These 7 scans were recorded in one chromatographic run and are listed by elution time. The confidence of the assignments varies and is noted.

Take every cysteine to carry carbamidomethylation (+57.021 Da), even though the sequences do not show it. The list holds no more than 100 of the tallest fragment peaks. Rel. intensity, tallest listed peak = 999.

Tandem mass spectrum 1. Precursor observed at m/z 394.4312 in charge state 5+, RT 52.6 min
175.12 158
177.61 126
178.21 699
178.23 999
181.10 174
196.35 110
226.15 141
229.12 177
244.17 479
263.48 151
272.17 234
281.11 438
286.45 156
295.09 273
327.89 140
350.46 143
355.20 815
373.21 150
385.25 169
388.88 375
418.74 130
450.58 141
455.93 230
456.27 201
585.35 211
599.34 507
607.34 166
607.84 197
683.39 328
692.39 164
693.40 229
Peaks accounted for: 226.15: y2-18, 244.17: y2, 355.20: y3-18, 373.21: y3, 585.35: y5, 599.34: b10^2+, 683.39: b12-18^2+, 692.39: b12^2+
Peptide matches:
1. IGPK(gg)KPLPDHVSIVEPK (low, 50%)
2. IGPKK(gg)PLPDHVSIVEPK (low, 40%)
The fragments leave the site open.
Protein: Small ribosomal subunit protein uS3 (RPS3, P23396)
Neutral mass: 1967.120 Da

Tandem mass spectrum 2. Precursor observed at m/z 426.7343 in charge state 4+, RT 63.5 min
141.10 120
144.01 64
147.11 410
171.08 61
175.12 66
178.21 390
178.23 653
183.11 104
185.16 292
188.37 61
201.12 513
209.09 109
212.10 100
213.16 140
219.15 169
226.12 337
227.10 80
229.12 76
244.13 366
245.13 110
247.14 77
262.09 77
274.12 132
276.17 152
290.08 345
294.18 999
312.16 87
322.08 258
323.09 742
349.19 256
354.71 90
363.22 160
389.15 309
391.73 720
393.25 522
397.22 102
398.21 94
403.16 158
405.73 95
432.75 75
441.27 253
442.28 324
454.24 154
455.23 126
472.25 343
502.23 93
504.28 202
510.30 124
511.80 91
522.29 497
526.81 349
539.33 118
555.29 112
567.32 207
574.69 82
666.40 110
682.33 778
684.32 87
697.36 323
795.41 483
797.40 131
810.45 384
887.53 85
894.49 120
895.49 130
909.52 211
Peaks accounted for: 147.11: y1, 185.16: internal-LV-28, 201.12: internal-EV-28, 212.10: internal-PN, 213.16: internal-LV, 219.15: internal-VF-28, 226.12: b2-18, 227.10: b2-17, 229.12: internal-EV, 244.13: b2, 247.14: internal-VF, 262.09: internal-CE-28, 274.12: internal-LC, 276.17: y2-18, 290.08: internal-CE, 294.18: y2, 349.19: b5^2+, 389.15: internal-CEV, 393.25: y3, 397.22: b6-17^2+, 398.21: y6^2+, 403.16: internal-LCE, 405.73: b6^2+, 454.24: internal-PNK(gg), 455.23: b4, 502.23: internal-VLCE, 504.28: y8^2+, 511.80: b8^2+, 522.29: y4, 567.32: internal-PNK(gg)L, 682.33: y5, 697.36: b5, 795.41: y6, 810.45: b6, 894.49: y7, 895.49: y7 isotope, 909.52: b7
Peptide matches:
1. KDPNK(gg)LVLCEVFK (very high, 98%)
Molecular formula: C76H126N20O22S
Explained intensity: 62%
Protein: Glutamine synthetase (GLUL, P15104)
Neutral mass: 1702.908 Da

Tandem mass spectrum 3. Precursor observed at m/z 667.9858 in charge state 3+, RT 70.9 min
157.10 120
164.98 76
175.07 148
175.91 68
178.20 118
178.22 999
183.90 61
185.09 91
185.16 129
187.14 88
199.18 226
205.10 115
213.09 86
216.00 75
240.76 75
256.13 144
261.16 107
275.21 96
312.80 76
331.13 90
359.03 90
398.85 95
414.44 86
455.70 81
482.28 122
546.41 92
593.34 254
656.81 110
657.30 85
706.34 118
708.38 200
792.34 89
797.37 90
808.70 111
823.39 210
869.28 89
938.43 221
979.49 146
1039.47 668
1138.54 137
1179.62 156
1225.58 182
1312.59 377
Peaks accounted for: 175.07: a2, 331.13: b3, 593.34: y4, 656.81: y11^2+, 706.34: y12^2+, 708.38: y5, 823.39: y6, 938.43: y7, 1039.47: y8, 1138.54: y9, 1225.58: y10, 1312.59: y11
Peptide matches:
1. DSQFLVSSVTDDDFGK(gg)K (low, 55%)
2. DSQFLVSSVTDDDFGKK(gg) (low, 45%)
The fragments leave the site open.
Protein: NF-X1-type zinc finger protein NFXL1 (NFXL1, Q6ZNB6)
Neutral mass: 2000.936 Da

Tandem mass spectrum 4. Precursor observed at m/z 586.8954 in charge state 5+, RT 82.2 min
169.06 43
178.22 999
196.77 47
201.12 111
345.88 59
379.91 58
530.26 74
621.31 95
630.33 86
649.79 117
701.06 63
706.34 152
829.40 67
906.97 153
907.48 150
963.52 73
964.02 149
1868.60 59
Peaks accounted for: 530.26: b8^2+, 621.31: b10-18^2+, 630.33: b10^2+, 649.79: y10^2+, 706.34: y11^2+
Peptide matches:
1. RK(gg)PVEGYDISFLITNFHTEQMYK (low, 60%)
Neutral mass: 2929.441 Da

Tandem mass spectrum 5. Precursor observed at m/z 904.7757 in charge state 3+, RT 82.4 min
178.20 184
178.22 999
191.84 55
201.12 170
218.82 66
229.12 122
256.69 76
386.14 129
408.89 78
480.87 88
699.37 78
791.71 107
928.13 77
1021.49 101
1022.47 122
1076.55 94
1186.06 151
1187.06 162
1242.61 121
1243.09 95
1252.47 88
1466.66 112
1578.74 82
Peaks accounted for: 201.12: a2, 229.12: b2, 699.37: y6, 1021.49: y18^2+, 1076.55: y9, 1186.06: y20^2+, 1242.61: y21^2+, 1578.74: y14
Peptide matches:
1. EVLSK(gg)FGQMLGSNMTEFHSQISK (high, 90%)
Molecular formula: C117H186N32O38S2
Explained intensity: 27%
Protein: Cytoplasmic dynein 1 heavy chain 1 (DYNC1H1, Q14204)
Neutral mass: 2711.305 Da

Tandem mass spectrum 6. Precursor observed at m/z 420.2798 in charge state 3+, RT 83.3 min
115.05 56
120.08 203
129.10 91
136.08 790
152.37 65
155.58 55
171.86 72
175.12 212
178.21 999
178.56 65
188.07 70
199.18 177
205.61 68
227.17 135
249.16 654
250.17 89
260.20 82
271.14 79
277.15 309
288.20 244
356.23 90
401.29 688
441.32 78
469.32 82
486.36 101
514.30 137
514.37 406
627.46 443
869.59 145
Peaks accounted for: 136.08: imm(Y), 175.12: y1, 199.18: internal-LI-28, 227.17: internal-LI, 249.16: a2, 277.15: b2, 288.20: y2, 356.23: internal-IK(gg), 401.29: y3, 469.32: internal-LIK(gg), 514.37: y4, 627.46: y5, 869.59: y6
Peptide matches:
1. YLIK(gg)LLLLR (very high, 99%)
Molecular formula: C61H107N15O13
Explained intensity: 65%
Protein: Actin-related protein 2 (ACTR2, P61160)
Neutral mass: 1257.818 Da

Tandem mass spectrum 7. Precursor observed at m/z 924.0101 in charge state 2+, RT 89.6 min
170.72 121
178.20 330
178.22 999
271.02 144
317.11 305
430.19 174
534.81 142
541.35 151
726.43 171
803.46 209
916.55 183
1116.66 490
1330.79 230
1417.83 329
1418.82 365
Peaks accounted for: 317.11: b3, 430.19: b4, 803.46: y6, 916.55: y7, 1116.66: y9, 1330.79: y11, 1417.83: y12, 1418.82: y12 isotope
Peptide matches:
1. SDNISTISILK(gg)DVLSK (high, 90%)
Molecular formula: C79H139N21O29
Explained intensity: 53%
Protein: BBSome complex member BBS7 (BBS7, Q8IWZ6)
Neutral mass: 1846.006 Da

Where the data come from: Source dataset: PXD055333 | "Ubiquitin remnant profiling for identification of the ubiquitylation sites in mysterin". Species of origin: Homo sapiens. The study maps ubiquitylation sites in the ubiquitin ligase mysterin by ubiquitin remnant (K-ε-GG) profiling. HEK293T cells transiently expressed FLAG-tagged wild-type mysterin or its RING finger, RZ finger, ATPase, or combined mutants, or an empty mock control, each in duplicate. Sample conditions: strain: HEK293T; material: cells; genotype: mysterin wild type overexpression; extract: K-ε-GG ubiquitin remnant peptide enrichment. The protease here was trypsin. Mass spectrometer: Orbitrap Fusion Lumos. Fragmentation method: HCD.